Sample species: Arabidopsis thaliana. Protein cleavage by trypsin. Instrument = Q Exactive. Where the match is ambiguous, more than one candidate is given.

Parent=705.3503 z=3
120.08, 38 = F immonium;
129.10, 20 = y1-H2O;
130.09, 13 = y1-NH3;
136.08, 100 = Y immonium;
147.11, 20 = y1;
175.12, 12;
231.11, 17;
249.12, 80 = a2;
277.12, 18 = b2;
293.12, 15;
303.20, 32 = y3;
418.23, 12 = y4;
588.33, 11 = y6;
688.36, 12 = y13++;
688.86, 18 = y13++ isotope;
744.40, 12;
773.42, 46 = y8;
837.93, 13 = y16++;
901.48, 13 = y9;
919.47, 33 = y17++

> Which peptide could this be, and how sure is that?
{"EFYEGLHSHLQNAGIDGVK": 0.99}